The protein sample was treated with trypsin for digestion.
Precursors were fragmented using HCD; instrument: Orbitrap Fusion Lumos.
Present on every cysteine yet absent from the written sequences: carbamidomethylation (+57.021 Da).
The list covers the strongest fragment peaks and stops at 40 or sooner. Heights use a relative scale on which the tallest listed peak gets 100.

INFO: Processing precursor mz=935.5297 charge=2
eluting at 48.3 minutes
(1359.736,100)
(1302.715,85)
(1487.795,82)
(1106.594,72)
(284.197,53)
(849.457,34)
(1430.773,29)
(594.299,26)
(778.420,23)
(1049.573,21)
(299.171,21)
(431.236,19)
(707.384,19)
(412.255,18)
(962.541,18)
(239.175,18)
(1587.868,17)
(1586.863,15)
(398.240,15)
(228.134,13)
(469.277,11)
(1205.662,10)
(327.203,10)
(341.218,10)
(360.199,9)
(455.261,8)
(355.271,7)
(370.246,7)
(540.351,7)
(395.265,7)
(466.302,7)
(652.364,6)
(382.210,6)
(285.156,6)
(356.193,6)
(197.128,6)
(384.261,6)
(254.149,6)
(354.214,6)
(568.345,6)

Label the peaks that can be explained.
y3 +ANR (360.199), y4 +A (431.236), y5 +Y (594.299), y6 +L (707.384), y7 +A (778.420), y8 +A (849.457), y9 +L (962.541), y10 +S (1049.573), y11 +G (1106.594), y12 +V (1205.662), y13 +P (1302.715), y14 +G (1359.736), y15 +A (1430.773), y16 +G (1487.795), y17 +V (1586.863), b3 +VAI (284.197), b7 (568.345), a7 (540.351), int PV (197.128), int VGA (228.134), int GPV (254.149), int VGAG (285.156), int AIVG (341.218), y17 M+1 (1587.868)

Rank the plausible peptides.
1. VAIVGAGPVGSLAALYAANR (0.99)

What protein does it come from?
Kynurenine 3-monooxygenase (BNA4, G0S2M8, Chaetomium thermophilum), residues 7 to 26.